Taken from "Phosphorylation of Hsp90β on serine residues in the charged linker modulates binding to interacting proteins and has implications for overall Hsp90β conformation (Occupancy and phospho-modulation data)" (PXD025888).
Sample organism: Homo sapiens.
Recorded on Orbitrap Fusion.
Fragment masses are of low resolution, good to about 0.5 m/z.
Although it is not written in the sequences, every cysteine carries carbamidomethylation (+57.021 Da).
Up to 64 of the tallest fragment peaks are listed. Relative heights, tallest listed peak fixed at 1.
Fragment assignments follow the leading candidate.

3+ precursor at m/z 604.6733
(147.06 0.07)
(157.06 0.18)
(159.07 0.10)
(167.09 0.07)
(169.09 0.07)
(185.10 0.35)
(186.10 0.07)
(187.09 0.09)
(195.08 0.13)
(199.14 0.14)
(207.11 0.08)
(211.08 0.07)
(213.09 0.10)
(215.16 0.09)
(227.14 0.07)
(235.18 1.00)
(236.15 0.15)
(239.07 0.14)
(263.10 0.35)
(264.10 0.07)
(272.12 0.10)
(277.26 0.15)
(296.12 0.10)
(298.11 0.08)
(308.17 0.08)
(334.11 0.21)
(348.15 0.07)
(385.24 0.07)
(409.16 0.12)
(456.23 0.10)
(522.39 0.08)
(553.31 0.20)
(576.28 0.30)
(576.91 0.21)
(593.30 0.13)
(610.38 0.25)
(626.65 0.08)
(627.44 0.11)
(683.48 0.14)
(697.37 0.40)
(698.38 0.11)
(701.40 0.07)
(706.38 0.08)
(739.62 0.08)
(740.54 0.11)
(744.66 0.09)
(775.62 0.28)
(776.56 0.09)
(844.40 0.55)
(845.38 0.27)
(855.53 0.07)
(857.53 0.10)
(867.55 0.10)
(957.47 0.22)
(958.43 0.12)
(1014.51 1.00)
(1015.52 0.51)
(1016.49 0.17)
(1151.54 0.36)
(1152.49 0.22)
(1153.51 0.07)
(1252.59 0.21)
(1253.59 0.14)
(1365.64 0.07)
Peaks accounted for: {"y1": 185.10, "y2": 272.12, "y3": 385.24, "y4": 456.23, "y5": 553.31, "y5++": 277.26, "y6": 610.38, "y7": 697.37, "y8": 844.40, "y9": 957.47, "y10": 1014.51, "y11": 1151.54, "y11++": 576.28, "y12": 1252.59, "y12++": 626.65, "y13": 1365.64, "y13++": 683.48, "y15++": 775.62, "b2": 263.10, "b3": 334.11, "b8": 855.53, "y1-H2O": 167.09, "a2": 235.18, "y7 isotope": 698.38, "y8 isotope": 845.38, "y9 isotope": 958.43, "y10 isotope": 1015.52, "y11 isotope": 1152.49, "y12 isotope": 1253.59}
Proposed peptide: VYAILTHGIFSGPAISR(+10) (prob. 0.99)
Calculated mass: 1810.9969 Da
Precursor error: +0.6 ppm
Neutral mass: 1810.998 Da